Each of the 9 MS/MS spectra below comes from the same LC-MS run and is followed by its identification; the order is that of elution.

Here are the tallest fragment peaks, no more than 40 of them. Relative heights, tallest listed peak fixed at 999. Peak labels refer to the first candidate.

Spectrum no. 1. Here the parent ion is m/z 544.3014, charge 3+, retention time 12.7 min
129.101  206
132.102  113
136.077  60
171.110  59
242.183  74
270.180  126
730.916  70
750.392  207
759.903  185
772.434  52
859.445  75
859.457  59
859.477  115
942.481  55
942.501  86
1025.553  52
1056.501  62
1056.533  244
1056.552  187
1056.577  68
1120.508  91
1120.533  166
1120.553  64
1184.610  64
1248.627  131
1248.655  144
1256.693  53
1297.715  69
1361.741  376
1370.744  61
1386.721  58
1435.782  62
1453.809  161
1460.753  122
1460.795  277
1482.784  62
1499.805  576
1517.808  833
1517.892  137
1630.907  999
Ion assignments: 132.102 -> y1 +L, 859.457 -> y8, 1120.533 -> y10 +NM[+15.9949], 1248.627 -> y11 +K, 1361.741 -> y12 +L, 1460.795 -> y13 +V, 1517.808 -> y14 +G, 171.110 -> b2 +IG, 270.180 -> b3 +V, 772.434 -> b7, 859.477 -> b8 +S, 1256.693 -> b11 +QRI, 1370.744 -> b13 +GG, 1499.805 -> b14 +E, 750.392 -> b14^2, 942.501 -> y9-CH4SO, 1056.533 -> y10-CH4SO, 1297.715 -> y12-CH4SO, 1453.809 -> y14-CH4SO, 1482.784 -> b14-NH3, 242.183 -> a3
Proposed sequence: IGVLKNM[+15.9949]SQRIGGEL (prob. 0.99)

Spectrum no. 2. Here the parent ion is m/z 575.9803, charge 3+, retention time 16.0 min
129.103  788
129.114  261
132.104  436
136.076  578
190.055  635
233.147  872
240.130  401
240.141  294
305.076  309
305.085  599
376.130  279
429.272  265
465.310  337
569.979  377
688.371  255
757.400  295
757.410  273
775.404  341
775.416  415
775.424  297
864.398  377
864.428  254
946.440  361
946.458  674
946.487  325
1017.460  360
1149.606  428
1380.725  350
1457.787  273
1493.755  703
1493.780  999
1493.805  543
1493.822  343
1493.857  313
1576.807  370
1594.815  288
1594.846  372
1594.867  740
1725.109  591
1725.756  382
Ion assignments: 132.104 -> y1 +I, 233.147 -> y2 +T, 864.398 -> b8, 1380.725 -> b13, 1493.780 -> b14 +L, 1594.846 -> b15 +T, 429.272 -> y4-H2O, 240.130 -> b2-H2O, 1576.807 -> b15-H2O, 569.979 -> parent-H2O^3, 136.076 -> imm. Y
Proposed sequence: KESGPTTYKVTSTLTI (prob. 0.90)

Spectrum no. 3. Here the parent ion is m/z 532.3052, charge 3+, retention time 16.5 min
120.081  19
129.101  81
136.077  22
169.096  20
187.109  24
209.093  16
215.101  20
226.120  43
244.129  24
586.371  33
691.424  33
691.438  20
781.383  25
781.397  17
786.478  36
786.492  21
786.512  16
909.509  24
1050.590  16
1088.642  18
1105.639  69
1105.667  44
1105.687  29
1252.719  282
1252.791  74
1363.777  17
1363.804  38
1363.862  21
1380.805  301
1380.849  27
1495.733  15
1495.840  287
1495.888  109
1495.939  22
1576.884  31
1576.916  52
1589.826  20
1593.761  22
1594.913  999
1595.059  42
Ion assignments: 586.371 -> y5, 786.478 -> y7 +SL, 1105.639 -> y9 +YR, 1252.719 -> y10 +F, 1380.805 -> y11 +K, 1495.840 -> y12 +D, 215.101 -> b2 +VD, 1363.777 -> y11-NH3, 187.109 -> a2, 120.081 -> imm. F, 136.077 -> imm. Y
Proposed sequence: VDKFYRSLNIRIA (prob. 0.99)

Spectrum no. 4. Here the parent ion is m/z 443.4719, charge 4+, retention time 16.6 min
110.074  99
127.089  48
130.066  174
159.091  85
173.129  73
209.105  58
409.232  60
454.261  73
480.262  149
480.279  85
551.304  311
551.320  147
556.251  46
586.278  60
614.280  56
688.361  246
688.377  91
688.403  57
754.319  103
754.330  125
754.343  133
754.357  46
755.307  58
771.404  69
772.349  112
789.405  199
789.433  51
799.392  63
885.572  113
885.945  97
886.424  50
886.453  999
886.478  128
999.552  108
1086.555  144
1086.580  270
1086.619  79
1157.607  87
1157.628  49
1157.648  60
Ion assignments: 409.232 -> y3 +HRP, 480.262 -> y4 +A, 551.304 -> y5 +A, 688.361 -> y6 +H, 789.405 -> y7 +T, 886.453 -> y8 +P, 999.552 -> y9 +L, 1086.580 -> y10 +S, 1157.607 -> y11 +A, 614.280 -> b5, 772.349 -> b7 +AS, 771.404 -> y7-H2O, 754.330 -> b7-H2O, 127.089 -> a2, 586.278 -> a5, 885.945 -> parent^2, 209.105 -> HA internal, 110.074 -> imm. H, 159.091 -> imm. W
Proposed sequence: GPSWWASLPTHAAHRP (prob. 0.99)

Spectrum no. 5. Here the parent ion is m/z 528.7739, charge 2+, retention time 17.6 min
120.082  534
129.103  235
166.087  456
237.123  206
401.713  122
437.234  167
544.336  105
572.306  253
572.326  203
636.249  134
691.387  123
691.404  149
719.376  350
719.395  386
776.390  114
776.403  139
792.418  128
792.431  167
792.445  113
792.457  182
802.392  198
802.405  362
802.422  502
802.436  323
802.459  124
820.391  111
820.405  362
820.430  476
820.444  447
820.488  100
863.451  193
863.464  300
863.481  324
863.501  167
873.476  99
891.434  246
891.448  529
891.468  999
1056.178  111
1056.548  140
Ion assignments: 166.087 -> y1 +F, 237.123 -> y2 +A, 572.306 -> b5, 719.376 -> b6 +F, 820.430 -> b7 +T, 891.468 -> b8 +A, 802.422 -> b7-H2O, 401.713 -> b7-H2O^2, 437.234 -> b8-H2O^2, 691.387 -> a6, 792.431 -> a7, 1056.548 -> parent, 120.082 -> imm. F
Proposed sequence: RLQSSFTAF (prob. 0.98)

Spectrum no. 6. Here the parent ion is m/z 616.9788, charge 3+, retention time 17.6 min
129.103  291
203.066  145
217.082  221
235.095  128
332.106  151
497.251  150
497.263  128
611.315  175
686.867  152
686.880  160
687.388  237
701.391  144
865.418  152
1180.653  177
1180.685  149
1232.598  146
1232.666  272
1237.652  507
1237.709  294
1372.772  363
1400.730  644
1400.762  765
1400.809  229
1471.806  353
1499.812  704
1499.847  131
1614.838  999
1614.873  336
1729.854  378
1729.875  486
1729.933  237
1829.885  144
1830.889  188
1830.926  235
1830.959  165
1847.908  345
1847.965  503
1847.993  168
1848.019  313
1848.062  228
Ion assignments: 235.095 -> y2 +DT, 497.251 -> b5, 1180.653 -> b11, 1400.730 -> b13 +GY, 1499.812 -> b14 +V, 1614.838 -> b15 +D, 1729.875 -> b16 +D, 217.082 -> y2-H2O, 332.106 -> y3-H2O, 497.263 -> b9-NH3^2, 611.315 -> parent-NH3^3
Proposed sequence: PGRGEPRFIAVGYVDDT (prob. 0.90)

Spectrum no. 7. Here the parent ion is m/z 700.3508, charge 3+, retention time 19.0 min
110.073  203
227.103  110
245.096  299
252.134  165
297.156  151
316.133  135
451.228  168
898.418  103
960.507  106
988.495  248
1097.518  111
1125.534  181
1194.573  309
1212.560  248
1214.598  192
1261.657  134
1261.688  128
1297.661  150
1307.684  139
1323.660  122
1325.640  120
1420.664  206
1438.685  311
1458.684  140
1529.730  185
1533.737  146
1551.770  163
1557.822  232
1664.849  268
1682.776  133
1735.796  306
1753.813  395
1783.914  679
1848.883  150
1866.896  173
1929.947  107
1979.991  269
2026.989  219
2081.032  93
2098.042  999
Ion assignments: 1557.822 -> y14, 1783.914 -> y16 +PE, 316.133 -> b3 +APM[+15.9949], 1458.684 -> b13, 1529.730 -> b14 +A, 1753.813 -> b16 +HS, 1866.896 -> b17 +I, 1979.991 -> b18 +L, 252.134 -> b3-CH4SO, 1735.796 -> b16-H2O, 1848.883 -> b17-H2O, 297.156 -> PQA internal, 451.228 -> PQAPG internal, 110.073 -> imm. H
Proposed sequence: APM[+15.9949]PEPQAPGRYFAHSILT (prob. 0.90)

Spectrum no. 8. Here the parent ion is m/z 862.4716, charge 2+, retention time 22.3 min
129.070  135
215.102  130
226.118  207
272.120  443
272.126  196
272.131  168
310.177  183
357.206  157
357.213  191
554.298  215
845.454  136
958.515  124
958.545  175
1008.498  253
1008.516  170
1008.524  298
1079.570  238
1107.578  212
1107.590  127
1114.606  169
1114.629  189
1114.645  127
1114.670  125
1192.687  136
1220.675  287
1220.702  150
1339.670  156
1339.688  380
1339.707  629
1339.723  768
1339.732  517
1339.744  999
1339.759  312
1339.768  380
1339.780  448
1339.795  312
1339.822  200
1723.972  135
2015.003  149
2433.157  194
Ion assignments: 845.454 -> y7, 958.545 -> y8 +L, 1114.629 -> y10 +GV, 1339.732 -> y12 +PQ, 215.102 -> b2 +VD, 272.126 -> b3 +G, 1008.524 -> b10
Proposed sequence: VDGIPQGVLERNNVIT (prob. 0.90)

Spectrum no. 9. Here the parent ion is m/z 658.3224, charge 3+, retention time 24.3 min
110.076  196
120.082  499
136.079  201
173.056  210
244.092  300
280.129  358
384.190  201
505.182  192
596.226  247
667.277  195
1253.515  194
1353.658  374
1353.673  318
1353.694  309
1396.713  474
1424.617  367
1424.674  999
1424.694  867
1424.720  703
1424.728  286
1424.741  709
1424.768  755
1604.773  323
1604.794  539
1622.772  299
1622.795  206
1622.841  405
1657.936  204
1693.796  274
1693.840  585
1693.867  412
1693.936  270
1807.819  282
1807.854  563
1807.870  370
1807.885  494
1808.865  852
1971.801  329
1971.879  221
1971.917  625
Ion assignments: 280.129 -> y2 +NF, 596.226 -> b5, 667.277 -> b6 +A, 1353.658 -> b12, 1424.694 -> b13 +A, 1622.795 -> b15 +PT, 1693.840 -> b16 +A, 1807.870 -> b17 +N, 1604.773 -> b15-H2O, 384.190 -> PTAN internal, 120.082 -> imm. F
Proposed sequence: IDDHDAVLRFNGAPTANF (prob. 0.90)

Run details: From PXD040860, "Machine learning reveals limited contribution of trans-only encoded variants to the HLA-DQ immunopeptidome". The material is from Homo sapiens. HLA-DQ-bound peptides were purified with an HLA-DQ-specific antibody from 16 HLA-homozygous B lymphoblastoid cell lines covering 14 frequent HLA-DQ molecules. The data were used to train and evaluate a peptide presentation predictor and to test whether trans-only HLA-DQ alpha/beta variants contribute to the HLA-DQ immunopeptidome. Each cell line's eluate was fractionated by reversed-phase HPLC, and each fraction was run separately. HLA-DQ affinity purification with SPVL3 antibody from cell pellets, acid elution, offline C18 RP-HPLC fractionation at pH 2 (2-min fractions), with iRT peptides added; nanoLC C18 gradient, TripleTOF 5600, positive mode IDA with CID. Recorded for this sample: run type: fraction series; strain: IHW09072; material: HLA-homozygous B lymphoblastoid cells; medium: RPMI with 15% fetal bovine serum and sodium pyruvate; extract: HLA-DQ-bound peptides (SPVL3 antibody affinity eluate); fraction: RP-HPLC fraction 22. Digestion: none; peptides measured without protease treatment. Analysis was carried out on TripleTOF 5600.